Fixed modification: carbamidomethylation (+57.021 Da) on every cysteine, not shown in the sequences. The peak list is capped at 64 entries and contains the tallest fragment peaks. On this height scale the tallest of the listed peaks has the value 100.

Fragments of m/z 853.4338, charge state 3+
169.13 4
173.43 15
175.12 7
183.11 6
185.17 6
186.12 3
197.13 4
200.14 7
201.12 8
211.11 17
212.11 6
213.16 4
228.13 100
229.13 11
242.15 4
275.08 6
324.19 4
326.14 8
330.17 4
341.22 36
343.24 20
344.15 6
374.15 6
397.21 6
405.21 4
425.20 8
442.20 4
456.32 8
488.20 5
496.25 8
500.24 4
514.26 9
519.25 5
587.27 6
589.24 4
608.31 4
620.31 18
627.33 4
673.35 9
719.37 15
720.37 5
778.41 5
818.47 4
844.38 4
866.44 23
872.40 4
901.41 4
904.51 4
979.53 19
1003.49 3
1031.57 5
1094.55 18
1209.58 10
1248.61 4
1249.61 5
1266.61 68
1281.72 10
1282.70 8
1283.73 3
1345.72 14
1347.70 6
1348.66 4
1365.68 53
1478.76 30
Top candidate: EVDVAINCVNVPNTEM(+15.99)STILPVK 90%
Mods: oxidation on M16 | Formula: C109H184N28O38S2 | Calculated monoisotopic mass: 2557.2768 Da | Precursor error: +1.1 ppm | Matched intensity: 17% | Bonds covered: 8 of 22 | Protein match: L-erythro-3,5-diaminohexanoate dehydrogenase (kdd, Q8RHX3) | Residues: 260-282 | Protein's organism: Fusobacterium nucleatum | Measured neutral mass: 2557.280 Da
Fragment matches:
343.24	y3
211.11	b2-H2O
1345.72	y12
673.35	y12++
514.26	b5
326.14	b3-H2O
496.25	b5-H2O
425.20	b4-H2O
201.12	a2
456.32	y4
344.15	b3
627.33	b6
904.51	y8
901.41	b8
Probably co-isolated: VQIVGDDLFVTNTER [z=2] - y1 175.12, b2 228.13, b3 341.22, y4 519.25, y9 1094.55, y10 1209.58, y11 1266.61

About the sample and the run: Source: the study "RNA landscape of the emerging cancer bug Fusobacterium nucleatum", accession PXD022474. The biological source of the sample is Fusobacterium nucleatum subsp. nucleatum ATCC 23726. Conditions of this sample: strain: ATCC 23726. The digest was prepared with trypsin. The peptide ions were fragmented by HCD; the mass spectrometer was Orbitrap Fusion.